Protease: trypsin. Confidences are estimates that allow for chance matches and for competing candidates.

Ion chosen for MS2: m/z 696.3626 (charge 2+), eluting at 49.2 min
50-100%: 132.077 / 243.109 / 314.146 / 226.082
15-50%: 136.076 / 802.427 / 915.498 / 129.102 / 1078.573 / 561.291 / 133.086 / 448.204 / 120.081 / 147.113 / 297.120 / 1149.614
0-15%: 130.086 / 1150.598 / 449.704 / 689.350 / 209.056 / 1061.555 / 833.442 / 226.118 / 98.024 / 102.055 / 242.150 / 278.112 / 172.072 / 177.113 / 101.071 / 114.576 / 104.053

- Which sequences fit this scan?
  {"NQAYLIQIGDEK": 0.99}

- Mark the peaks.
  * 147.113 = y1 +K
* 448.204 = y4 +GDE
* 561.291 = y5 +I
* 689.350 = y6 +Q
* 802.427 = y7 +I
* 1078.573 = y9 +YL
* 1149.614 = y10 +A
* 243.109 = b2 +NQ
* 314.146 = b3 +A
* 129.102 = y1-H2O
* 130.086 = y1-NH3
* 1061.555 = y9-NH3
* 226.082 = b2-NH3
* 297.120 = b3-NH3
* 242.150 = internal-IQ
* 101.071 = imm(Q)
* 102.055 = imm(E)
* 136.076 = imm(Y)

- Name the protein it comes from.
  MnmA/TRMU family protein (HG562_00080, A0AAE7P5P1, Helicobacter pylori), residues 322 to 333 (shared; other genes: 9).

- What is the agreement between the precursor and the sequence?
  +1.0 ppm, based on a calculated m/z of 696.3619.

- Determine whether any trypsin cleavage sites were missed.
  No, none.

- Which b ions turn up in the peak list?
  b2 and b3.